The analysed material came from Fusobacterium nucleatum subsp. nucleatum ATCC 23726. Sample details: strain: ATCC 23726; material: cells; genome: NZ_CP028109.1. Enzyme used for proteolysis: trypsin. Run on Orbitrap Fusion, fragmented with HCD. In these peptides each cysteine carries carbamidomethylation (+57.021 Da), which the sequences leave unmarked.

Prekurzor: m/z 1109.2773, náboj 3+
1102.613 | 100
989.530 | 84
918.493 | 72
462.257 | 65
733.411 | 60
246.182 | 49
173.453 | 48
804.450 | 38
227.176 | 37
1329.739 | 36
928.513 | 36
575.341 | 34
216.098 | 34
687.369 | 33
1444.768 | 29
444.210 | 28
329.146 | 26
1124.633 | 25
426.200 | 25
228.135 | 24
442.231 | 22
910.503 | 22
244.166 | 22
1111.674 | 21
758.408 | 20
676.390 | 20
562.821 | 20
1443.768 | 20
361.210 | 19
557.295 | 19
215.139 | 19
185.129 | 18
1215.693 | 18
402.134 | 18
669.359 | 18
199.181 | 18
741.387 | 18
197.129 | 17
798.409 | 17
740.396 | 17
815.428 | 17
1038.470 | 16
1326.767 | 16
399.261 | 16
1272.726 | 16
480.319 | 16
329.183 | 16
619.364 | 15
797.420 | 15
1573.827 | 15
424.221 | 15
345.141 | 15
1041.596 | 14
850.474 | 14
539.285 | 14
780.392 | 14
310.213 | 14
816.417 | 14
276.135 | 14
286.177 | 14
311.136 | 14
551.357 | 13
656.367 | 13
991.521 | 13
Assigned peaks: 246.182 y2 +VK; 361.210 y3 +D; 462.257 y4 +T; 575.341 y5 +I; 676.390 y6 +T; 733.411 y7 +G; 804.450 y8 +A; 918.493 y9 +N; 989.530 y10 +A; 1102.613 y11 +L; 1215.693 y12 +I; 1272.726 y13 +G; 1329.739 y14 +G; 687.369 b7; 758.408 b8 +A; 815.428 b9 +G; 928.513 b10 +I; 1041.596 b11 +L; 1326.767 b14 +TLA; 656.367 y14-H2O(2+); 329.146 b4-H2O; 442.231 b5-H2O; 669.359 b7-H2O; 740.396 b8-H2O; 741.387 b8-NH3; 797.420 b9-H2O; 798.409 b9-NH3; 910.503 b10-H2O; 1124.633 b12-H2O; 185.129 int LA; 197.129 int TL-H2O; 199.181 int IL-CO; 215.139 int TL; 216.098 int SQ; 227.176 int IL; 228.135 int LN; 286.177 int TLA; 329.183 int TLN; 345.141 int SQE; 399.261 int LTLA; 444.210 int VSQE
Candidate sequences:
  SGTTLNLAGILTLALVSQENGGILANAGTITDVK: 0.99
Theoretical neutral mass: 3324.8141 Da; Precursor error: -1.2 ppm; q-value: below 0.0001; From protein: Autotransporter beta-domain protein (HMPREF0397_1159, D5RD74); Residues: 352-385; Species: Fusobacterium nucleatum